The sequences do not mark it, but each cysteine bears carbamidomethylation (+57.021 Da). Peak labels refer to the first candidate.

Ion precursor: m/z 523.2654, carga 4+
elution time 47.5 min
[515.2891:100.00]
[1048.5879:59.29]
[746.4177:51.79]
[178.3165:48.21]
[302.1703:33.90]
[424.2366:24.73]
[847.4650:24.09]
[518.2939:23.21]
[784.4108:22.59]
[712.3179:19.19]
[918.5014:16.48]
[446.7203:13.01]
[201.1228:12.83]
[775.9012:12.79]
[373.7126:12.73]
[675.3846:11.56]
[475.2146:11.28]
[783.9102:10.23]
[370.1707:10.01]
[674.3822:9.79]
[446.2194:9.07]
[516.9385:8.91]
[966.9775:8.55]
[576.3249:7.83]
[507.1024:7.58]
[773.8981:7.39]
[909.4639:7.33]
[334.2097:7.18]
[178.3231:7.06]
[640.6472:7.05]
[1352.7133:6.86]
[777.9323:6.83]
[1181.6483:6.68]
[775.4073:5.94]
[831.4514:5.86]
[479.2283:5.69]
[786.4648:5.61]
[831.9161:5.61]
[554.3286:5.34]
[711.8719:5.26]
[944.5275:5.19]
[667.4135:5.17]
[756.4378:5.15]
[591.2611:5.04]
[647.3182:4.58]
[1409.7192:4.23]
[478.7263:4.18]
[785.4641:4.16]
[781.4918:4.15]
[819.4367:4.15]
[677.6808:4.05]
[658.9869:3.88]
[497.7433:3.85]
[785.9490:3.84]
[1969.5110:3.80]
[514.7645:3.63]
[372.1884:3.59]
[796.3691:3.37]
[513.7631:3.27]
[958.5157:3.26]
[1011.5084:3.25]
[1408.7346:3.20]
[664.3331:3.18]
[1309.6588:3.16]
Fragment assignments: 712.3179: y13²⁺, 475.2146: y13³⁺, 640.6472: y18³⁺, 664.3331: y19³⁺ +A, 370.1707: z6²⁺, 591.2611: z11²⁺, 658.9869: z19³⁺, 554.3286: b6, 667.4135: b7 +L, 781.4918: c8, 1181.6483: c12, 1352.7133: c14 +NG, 773.8981: c16²⁺ +HG, 909.4639: c18²⁺ +DR, 966.9775: c19²⁺ +D
Likeliest peptide: VAIAQALPEGVDNGHGDRDR
ID confidence: very strong
Competing matches: none
Modified residues: none
Formula: C86H140N30O31
Explained intensity: 15%
Bond coverage: 11 of 19
Neutral mass: 2089.032 Da
Order not shown by the fragments: I3-A6, G10-D12, N13-G14, H15-G16, D17-R18

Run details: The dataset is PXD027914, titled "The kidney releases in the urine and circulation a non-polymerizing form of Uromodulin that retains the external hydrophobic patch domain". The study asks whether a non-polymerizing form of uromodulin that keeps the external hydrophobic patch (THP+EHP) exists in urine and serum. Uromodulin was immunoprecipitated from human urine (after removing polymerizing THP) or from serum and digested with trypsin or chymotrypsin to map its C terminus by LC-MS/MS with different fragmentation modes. Sample conditions: organism: Homo sapiens; method: Orbitrap Fusion Lumos, trypsin digest, EThcD. Proteins were digested with trypsin. The data were collected using EThcD fragmentation.